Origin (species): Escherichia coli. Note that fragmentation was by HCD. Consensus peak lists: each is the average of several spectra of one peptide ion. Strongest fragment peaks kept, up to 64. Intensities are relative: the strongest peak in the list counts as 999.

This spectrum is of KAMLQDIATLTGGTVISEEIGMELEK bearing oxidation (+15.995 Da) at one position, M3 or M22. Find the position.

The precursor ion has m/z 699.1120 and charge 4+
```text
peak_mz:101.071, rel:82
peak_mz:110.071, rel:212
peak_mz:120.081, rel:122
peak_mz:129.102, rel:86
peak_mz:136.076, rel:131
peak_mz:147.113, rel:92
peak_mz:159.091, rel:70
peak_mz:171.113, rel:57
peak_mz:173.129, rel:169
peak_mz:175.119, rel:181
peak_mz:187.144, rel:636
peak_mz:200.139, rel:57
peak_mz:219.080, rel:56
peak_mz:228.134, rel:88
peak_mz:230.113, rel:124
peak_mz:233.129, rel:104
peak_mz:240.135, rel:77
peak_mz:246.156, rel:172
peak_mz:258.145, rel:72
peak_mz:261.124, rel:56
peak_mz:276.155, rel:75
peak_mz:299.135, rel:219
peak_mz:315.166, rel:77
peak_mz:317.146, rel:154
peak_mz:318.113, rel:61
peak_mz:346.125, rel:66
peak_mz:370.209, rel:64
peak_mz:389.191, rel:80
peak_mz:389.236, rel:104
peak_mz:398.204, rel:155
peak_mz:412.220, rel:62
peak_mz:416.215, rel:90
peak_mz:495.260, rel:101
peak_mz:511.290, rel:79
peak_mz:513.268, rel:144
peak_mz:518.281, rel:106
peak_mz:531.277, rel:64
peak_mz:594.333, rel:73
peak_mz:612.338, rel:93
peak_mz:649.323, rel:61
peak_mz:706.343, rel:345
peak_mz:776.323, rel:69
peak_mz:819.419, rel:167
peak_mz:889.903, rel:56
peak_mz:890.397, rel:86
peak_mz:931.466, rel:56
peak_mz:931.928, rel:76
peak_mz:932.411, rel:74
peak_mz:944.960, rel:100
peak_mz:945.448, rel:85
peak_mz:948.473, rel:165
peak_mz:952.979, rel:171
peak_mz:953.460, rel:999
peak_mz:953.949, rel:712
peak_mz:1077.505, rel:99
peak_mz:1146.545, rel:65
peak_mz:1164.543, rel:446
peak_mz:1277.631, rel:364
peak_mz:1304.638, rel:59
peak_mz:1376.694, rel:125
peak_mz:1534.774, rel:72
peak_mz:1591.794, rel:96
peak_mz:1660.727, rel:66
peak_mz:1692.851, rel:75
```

y6 at 706.343, y10 at 1164.543 and y11 at 1277.631 will fit M3 but will not fit M22. M3 is the site: KAM(+15.99)LQDIATLTGGTVISEEIGMELEK.

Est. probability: 99%
Fragment assignments:
- y1, 147.113
- y2, 276.155
- y3, 389.236
- y4, 518.281
- y5, 649.323
- y6, 706.343
- y7, 819.419
- y8, 948.473
- y9, 1077.505
- y10, 1164.543
- y11, 1277.631
- y12, 1376.694
- y14, 1534.774
- y15, 1591.794
- y16, 1692.851
- b2, 200.139
- y1-H2O, 129.102
- y2-H2O, 258.145
- y10-H2O, 1146.545
- int(GGTV), 315.166
- int(TGGT), 317.146
- int(GME), 318.113
- int(SEE), 346.125
- int(M(+15.99)LQ), 389.191
- Q immonium, 101.071